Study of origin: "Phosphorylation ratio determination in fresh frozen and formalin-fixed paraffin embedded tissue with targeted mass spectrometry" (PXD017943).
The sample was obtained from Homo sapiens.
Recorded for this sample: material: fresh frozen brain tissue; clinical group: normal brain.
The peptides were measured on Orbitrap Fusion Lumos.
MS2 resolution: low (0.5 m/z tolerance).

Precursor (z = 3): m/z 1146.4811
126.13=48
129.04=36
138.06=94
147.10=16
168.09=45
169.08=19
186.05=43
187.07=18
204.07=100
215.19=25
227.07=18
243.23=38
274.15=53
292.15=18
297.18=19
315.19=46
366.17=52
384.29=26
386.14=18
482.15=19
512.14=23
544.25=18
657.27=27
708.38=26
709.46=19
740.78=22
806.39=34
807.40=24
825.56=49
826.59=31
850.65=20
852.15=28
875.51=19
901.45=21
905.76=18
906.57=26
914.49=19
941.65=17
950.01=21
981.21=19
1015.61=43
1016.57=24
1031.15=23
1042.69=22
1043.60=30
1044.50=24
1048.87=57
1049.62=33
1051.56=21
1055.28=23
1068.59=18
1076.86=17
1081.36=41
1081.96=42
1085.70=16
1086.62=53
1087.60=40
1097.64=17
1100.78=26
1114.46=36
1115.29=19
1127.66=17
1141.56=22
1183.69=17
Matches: {"LELDGEKETAPEEPGS(+79.97)PAKS(+79.97)APAS(+79.97)PVQS(+79.97)PAK": "secure, 98%"}
Calculated mass: 3436.4167 Da | Error: +1.4 ppm | Intensity explained: 32% | Bond coverage: 11 of 30 | Observed mass: 3436.421 Da | Stretches of unproven order: L1-E2, L3-E6, K7-E8, E12-A21, P22-S24, P25-Q27, P29-A30
Explained peaks:
126.13=48 = ?
129.04=36 = ?
138.06=94 = ?
147.10=16 = y1+
168.09=45 = ?
169.08=19 = ?
186.05=43 = ?
187.07=18 = ?
204.07=100 = ?
215.19=25 = a2+
227.07=18 = ?
243.23=38 = b2+
274.15=53 = ?
292.15=18 = ?
297.18=19 = y3-H2O+
315.19=46 = y3+
366.17=52 = ?
384.29=26 = y4-H3PO4+
386.14=18 = ?
482.15=19 = y4+
512.14=23 = ?
544.25=18 = ?
657.27=27 = b6+
708.38=26 = y7-H3PO4+
709.46=19 = ?
740.78=22 = ?
806.39=34 = y7+
807.40=24 = ?
825.56=49 = ?
826.59=31 = ?
850.65=20 = ?
852.15=28 = ?
875.51=19 = y8-H3PO4+
901.45=21 = y17-H3PO4++
905.76=18 = ?
906.57=26 = ?
914.49=19 = b8+
941.65=17 = ?
950.01=21 = ?
981.21=19 = b19-H3PO4++
1015.61=43 = b9+
1016.57=24 = b9+ isotope
1031.15=23 = ?
1042.69=22 = ?
1043.60=30 = y10-H3PO4+
1044.50=24 = ?
1048.87=57 = ?
1049.62=33 = ?
1051.56=21 = ?
1055.28=23 = ?
1068.59=18 = b10-H2O+
1076.86=17 = ?
1081.36=41 = ?
1081.96=42 = ?
1085.70=16 = ?
1086.62=53 = b10+
1087.60=40 = b10+ isotope
1097.64=17 = ?
1100.78=26 = ?
1114.46=36 = ?
1115.29=19 = ?
1127.66=17 = ?
1141.56=22 = y10+
1183.69=17 = b11+